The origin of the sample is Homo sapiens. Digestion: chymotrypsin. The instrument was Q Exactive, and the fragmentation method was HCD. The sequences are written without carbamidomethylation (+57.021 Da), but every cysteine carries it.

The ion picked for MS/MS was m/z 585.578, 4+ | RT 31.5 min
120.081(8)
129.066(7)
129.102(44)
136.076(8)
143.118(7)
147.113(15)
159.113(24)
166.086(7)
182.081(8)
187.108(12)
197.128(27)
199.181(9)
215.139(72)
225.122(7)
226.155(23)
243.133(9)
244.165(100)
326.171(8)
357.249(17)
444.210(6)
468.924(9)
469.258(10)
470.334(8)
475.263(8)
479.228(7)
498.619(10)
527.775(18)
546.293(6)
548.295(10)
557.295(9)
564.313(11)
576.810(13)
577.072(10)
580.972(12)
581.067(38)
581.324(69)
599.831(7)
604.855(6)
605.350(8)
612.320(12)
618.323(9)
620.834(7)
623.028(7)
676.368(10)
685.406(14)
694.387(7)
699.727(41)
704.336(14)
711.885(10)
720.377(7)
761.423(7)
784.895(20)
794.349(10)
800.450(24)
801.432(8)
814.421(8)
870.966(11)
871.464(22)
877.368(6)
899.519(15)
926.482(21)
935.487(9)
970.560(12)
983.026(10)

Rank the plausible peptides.
EITEQRKIDQKAVDSQILPK
Confidence: 0.99

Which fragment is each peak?
129.102 y1-H2O, 147.113 y1, 215.139 a2, 225.122 b2-H2O, 226.155 y2-H2O, 243.133 b2, 244.165 y2, 326.171 b3-H2O, 357.249 y3, 444.210 internal DSQI, 470.334 y4, 548.295 b9-H2O 2+, 557.295 b9 2+, 581.324 precursor-NH3 4+, 604.855 y11-H2O 2+, 605.350 y11-NH3 2+, 612.320 b10-H2O 2+, 623.028 y16 3+, 676.368 b11-H2O 2+, 699.727 y18 3+, 711.885 b12-H2O 2+, 761.423 b13-H2O 2+, 800.450 y7, 871.464 b15 2+, 899.519 y8, 926.482 b16-H2O 2+, 935.487 b16 2+, 970.560 y9, 983.026 b17-H2O 2+